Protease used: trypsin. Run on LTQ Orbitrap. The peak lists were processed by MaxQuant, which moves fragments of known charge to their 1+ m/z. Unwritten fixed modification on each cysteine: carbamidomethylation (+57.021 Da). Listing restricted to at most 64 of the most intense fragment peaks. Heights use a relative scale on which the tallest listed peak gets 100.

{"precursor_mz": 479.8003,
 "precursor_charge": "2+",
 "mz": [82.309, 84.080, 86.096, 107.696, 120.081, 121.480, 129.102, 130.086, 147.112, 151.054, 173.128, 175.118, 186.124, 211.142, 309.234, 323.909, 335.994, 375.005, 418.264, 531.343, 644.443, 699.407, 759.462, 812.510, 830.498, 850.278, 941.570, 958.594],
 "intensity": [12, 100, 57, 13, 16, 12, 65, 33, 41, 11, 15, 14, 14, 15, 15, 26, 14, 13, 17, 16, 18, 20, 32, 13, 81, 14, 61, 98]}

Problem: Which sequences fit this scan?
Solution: KADLLSAIK, probability 99%

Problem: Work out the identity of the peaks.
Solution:
| m/z | ion |
|---|---|
| 147.112 | y1+ +K |
| 418.264 | y4+ +SAI |
| 531.343 | y5+ +L |
| 644.443 | y6+ +L |
| 759.462 | y7+ +D |
| 830.498 | y8+ +A |
| 699.407 | b7+ |
| 129.102 | y1-H2O+ |
| 130.086 | y1-NH3+ |
| 958.594 | precursor+ |
| 84.080 | immonium K-NH3 |
| 86.096 | immonium L/I |

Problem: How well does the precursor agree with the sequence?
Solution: +0.2 ppm, based on a calculated m/z of 479.8002.

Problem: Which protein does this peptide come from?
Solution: Outer membrane protein assembly factor BamA (TDE_2601, Q73JH4), residues 120 to 128.